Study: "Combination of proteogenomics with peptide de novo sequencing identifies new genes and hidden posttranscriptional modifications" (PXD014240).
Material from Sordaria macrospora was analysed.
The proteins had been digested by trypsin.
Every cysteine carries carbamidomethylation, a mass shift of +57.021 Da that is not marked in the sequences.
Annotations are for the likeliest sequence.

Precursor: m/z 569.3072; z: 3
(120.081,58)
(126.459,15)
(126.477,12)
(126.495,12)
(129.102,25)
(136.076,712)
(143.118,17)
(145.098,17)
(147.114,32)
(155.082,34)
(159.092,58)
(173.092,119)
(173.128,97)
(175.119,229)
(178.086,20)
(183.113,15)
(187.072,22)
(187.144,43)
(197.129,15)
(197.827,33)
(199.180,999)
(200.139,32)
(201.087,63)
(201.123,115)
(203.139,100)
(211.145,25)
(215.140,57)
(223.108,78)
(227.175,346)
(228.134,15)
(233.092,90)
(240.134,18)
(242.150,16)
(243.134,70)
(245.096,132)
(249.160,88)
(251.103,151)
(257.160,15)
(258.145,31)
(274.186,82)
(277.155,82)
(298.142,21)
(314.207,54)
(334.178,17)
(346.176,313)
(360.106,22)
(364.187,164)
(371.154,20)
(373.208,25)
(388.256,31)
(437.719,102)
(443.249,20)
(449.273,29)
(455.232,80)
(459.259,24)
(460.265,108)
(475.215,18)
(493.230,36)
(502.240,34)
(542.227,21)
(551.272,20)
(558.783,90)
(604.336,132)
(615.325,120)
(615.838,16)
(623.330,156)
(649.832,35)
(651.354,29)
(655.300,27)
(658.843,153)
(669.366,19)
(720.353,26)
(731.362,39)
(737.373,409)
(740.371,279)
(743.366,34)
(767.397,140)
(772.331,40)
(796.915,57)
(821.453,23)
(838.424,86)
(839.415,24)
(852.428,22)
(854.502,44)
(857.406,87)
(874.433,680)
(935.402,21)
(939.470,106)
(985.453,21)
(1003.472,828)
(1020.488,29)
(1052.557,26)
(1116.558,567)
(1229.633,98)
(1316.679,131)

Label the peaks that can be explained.
y1 +R	175.119
y2 +V	274.186
y3 +W	460.265
y4 +Y	623.330
y5 +N	737.373
y6 +H	874.433
y6^2	437.719
y7 +E	1003.472
y7^2	502.240
y8 +L	1116.558
y8^2	558.783
y9 +L	1229.633
y9^2	615.325
y10 +S	1316.679
y10^2	658.843
y11^2 +Y	740.371
y12^2 +L	796.915
b2 +IL	227.175
y2-17	257.160
y5-17	720.353
y6-17	857.406
y7-18^2	493.230
y10-18^2	649.832
y11-18^2	731.362
b4-18	459.259
a2	199.180
int SL-28	173.128
int SL-18	183.113
int SL	201.123
int LE-28	215.140
int YS-28	223.108
int YS-18	233.092
int LE	243.134
int LY-28	249.160
int YS	251.103
int LY	277.155
int SLL	314.207
int LYS-18	346.176
int LYS	364.187
int SLLE	443.249
Imm-Y	136.076
Imm-W	159.092

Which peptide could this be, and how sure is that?
ILYSLLEHNYWVR
Estimated probability: 99%
Other candidates: none in contention
Probable co-eluting peptide: AEPM[Oxidation]PLITAYSEIQK, charge 3, m/z 569.63; its peaks: y1 147.114, b2 201.087, b3 298.142, y3 388.256, b5 542.227, y6 767.397, y9 1052.557